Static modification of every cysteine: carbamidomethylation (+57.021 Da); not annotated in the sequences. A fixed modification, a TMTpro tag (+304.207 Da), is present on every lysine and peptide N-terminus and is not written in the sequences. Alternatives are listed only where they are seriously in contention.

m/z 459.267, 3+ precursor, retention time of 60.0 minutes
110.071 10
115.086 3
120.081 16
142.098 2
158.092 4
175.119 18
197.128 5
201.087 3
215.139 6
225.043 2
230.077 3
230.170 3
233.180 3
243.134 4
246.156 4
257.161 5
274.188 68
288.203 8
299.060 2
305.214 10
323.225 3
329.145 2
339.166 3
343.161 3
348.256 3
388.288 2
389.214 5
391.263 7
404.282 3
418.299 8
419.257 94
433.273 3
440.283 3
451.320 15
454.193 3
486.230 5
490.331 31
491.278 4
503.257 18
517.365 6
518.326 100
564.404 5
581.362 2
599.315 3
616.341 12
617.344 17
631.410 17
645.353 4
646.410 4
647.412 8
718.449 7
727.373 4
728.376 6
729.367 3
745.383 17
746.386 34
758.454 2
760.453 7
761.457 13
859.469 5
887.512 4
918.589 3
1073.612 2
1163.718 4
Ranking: {"NVLELNDVR": "99%"}
Mods: only the fixed ones; Chemical formula: C53[13C]7H103N15[15N]2O19; Matched intensity: 65%; Bond coverage: 8 of 8; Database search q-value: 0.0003; Source protein: protein-tyrosine-phosphatase (Ptprd, A0ABK0LD14); Protein positions: 290-298; Taxon: Rattus norvegicus
Ions assigned: 158.092 is y1-NH3 | 175.119 is y1 | 215.139 is LE-CO internal | 230.077 is ND internal | 243.134 is LE internal | 257.161 is y2-NH3 | 274.188 is y2 | 305.214 is whole tag | 329.145 is NDV internal | 343.161 is LND internal | 389.214 is y3 | 391.263 is a1 | 419.257 is b1 | 486.230 is y4-NH3 | 490.331 is a2 | 503.257 is y4 | 518.326 is b2 | 599.315 is y5-NH3 | 616.341 is y5 | 631.410 is b3 | 727.373 is y6-H2O | 745.383 is y6 | 760.453 is b4

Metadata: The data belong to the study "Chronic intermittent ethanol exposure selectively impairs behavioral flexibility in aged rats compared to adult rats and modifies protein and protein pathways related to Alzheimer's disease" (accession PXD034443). The biological source of the sample is Rattus norvegicus. The sample: material: hippocampus; time: aged (70 weeks old at start); tmt mix: ethanol gavage and water gavage rats; fraction: 22. Proteins were subjected to digestion with trypsin. The experiment used Q Exactive HF as its mass spectrometer.